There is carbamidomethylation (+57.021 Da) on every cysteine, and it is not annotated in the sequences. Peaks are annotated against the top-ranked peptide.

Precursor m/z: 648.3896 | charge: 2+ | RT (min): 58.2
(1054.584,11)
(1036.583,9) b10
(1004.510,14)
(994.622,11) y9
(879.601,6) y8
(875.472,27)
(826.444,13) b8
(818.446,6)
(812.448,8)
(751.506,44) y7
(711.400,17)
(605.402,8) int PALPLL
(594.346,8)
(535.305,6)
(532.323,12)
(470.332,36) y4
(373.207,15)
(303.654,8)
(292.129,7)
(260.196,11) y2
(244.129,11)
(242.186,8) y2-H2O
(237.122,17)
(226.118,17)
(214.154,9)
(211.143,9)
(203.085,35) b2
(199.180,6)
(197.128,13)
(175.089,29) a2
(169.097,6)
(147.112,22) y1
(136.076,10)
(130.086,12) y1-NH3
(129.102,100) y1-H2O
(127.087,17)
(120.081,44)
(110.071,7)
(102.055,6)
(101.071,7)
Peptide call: AMVDKPALPLLK
Conf.: 99%
Mods: none; Formula: C60H106N14O15S; Calculated monoisotopic mass: 1294.7683 Da; Mass error: -2.8 ppm; Intensity explained: 52%; Bond coverage: 7 of 11; Protein match: Elongation factor Ts (tsf, Q8DS12); Protein positions: 223-234; Residues whose order the peaks leave open: A1-M2, P6-L8, P9-L10
Probably co-isolated: SGFEGGQTPLFR, charge 2, m/z 648.32; its peaks: b3 292.129, y4 532.323, y7 818.446, y8 875.472, y9 1004.510

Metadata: Taxon: Streptococcus mutans serotype C. Recorded for this sample: material: cytoplasmic membrane; medium: Terleckyj defined medium; genotype: wild type. Protein digestion was performed with trypsin. The mass spectrometer was Q Exactive HF.